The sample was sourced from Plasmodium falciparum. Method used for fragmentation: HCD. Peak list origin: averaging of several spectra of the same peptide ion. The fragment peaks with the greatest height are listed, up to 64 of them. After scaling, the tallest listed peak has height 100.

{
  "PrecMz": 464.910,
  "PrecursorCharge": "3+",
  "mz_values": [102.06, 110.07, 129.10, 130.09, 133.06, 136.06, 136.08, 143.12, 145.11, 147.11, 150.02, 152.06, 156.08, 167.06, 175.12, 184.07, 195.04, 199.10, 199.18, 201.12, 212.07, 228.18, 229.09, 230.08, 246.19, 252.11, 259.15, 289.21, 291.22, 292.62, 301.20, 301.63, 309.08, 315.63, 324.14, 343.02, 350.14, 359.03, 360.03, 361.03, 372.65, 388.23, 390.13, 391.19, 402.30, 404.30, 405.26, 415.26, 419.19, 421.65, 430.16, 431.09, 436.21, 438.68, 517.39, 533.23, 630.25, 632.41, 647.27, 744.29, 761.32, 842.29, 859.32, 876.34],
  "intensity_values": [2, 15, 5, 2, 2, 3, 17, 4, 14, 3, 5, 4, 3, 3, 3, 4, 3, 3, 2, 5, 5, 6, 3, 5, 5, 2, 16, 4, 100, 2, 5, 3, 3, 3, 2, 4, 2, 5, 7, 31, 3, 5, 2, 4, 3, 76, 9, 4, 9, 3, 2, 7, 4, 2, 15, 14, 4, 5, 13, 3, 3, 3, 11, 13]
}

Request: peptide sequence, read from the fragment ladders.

Charge 3+ and m/z 464.910 put the neutral mass of the precursor at 1391.708 Da.

Here is the y series, read from the C-terminus and starting from water plus a proton (19.018):
y1 291.22: +272.20 = K(+144.10)
y2 404.30: +113.08 = L/I
y3 517.39: +113.09 = L/I
y4 632.41: +115.02 = D
From the final y ion to the full peptide (MH+): 760.31 = an unread stretch

Stepping through the b ions from the N-terminus, beginning from a proton (1.007):
b1 259.15: +258.14 = N with the terminal +144.10
b ion 419.19: +160.04 = possibly C + G (order not shown)
b ion 533.23: +114.04 = N
b ion 647.27: +114.04 = N
b ion 761.32: +114.05 = N
b ion 876.34: +115.02 = D
From the final b ion to the full peptide (MH+, water subtracted): 498.36 = an unread stretch

The steps fix [iTRAQ4plex]-N(160.04 Da)NNNDLLK[iTRAQ4plex], where a mass stands for residues that they leave open. Any L could be I.

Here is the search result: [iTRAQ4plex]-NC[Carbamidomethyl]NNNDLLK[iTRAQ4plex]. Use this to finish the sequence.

C[Carbamidomethyl] accounts for the 160.04 gap (calc. 160.031).
Whole peptide: calculated 1391.707 Da, measured 1391.708.

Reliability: confident
What each peak is: 145.11 -> whole tag, 229.09 -> NN internal, 230.08 -> ND internal, 259.15 -> b1, 291.22 -> y1, 391.19 -> a2, 404.30 -> y2, 419.19 -> b2, 517.39 -> y3, 533.23 -> b3, 630.25 -> b4-NH3, 632.41 -> y4, 647.27 -> b4, 744.29 -> b5-NH3, 761.32 -> b5, 859.32 -> b6-NH3, 876.34 -> b6